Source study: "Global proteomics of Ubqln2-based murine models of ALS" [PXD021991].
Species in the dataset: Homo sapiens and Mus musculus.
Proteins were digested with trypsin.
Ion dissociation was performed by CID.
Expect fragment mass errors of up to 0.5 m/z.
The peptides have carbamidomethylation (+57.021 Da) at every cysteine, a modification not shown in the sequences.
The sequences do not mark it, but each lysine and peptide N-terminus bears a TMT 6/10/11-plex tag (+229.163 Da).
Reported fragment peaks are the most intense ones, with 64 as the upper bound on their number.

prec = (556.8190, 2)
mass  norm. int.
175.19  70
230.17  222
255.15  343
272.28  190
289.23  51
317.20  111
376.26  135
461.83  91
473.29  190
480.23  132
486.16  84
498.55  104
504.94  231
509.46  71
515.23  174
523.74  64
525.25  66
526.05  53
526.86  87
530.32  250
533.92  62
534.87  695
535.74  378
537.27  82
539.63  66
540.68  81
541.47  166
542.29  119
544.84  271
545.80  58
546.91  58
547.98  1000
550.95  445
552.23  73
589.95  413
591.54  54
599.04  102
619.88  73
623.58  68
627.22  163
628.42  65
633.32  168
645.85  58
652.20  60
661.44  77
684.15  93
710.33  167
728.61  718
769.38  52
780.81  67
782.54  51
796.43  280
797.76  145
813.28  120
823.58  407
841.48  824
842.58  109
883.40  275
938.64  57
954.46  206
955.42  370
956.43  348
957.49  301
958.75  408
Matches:
1. SYFTIPR [0.99]
Modified residues: only the fixed ones | Precursor error: +0.5 ppm | Explained intensity: 33% | Bond coverage: 6 of 6 | Organism: Mus musculus | Measured neutral mass: 1111.623 Da | Residues the ladder does not order: none
Peak annotations:
mz,ion
547.98,prec-H2O++
841.48,b5
728.61,b4
796.43,y6
272.28,y2
633.32,y5
710.33,b4-H2O
627.22,b3
480.23,b2
317.20,b1
842.58,b5 M+1
486.16,y4
175.19,y1
938.64,b6
289.23,a1